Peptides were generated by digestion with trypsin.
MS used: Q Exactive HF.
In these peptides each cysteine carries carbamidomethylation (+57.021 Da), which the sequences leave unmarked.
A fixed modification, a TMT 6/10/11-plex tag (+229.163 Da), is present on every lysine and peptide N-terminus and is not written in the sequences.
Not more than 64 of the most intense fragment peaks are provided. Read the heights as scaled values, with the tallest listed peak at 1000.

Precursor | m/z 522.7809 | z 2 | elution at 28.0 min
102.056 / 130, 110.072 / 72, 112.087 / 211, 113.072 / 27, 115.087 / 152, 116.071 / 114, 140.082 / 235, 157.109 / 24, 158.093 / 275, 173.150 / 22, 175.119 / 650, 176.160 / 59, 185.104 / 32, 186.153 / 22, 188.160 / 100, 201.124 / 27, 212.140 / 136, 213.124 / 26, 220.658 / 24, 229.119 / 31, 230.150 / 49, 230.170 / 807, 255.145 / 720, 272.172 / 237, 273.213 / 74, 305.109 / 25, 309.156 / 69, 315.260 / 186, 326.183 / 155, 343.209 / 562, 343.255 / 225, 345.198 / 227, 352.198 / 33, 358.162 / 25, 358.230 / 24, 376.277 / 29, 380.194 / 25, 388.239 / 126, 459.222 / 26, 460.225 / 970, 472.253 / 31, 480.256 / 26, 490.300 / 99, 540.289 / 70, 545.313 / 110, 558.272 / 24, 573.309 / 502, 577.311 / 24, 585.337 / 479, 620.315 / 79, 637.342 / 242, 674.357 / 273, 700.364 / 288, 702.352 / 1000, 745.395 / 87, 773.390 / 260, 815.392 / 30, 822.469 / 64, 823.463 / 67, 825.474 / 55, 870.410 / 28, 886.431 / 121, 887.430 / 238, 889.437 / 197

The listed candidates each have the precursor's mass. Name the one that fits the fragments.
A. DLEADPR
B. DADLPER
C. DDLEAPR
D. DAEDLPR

Select C (DDLEAPR). Number of matched b and y ions: 5 for A, 3 for B, 11 for C and 5 for D.

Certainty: 99%
Peak labels: b4 = 702.35, b2 = 460.23, tag ion = 230.17, y2-NH3 = 255.15, y1 = 175.12, y3 = 343.21, b3 = 573.31, y5 = 585.34, y6 = 700.36, y1-NH3 = 158.09, a4 = 674.36, b5 = 773.39, y2 = 272.17, b1 = 345.20, imm. R-NH3 = 112.09, y3-NH3 = 326.18, imm. E = 102.06, a3 = 545.31, a5 = 745.40, y4 = 472.25, internal-DL = 229.12, internal-DL-CO = 201.12, internal-DLE = 358.16, y1-H2O = 157.11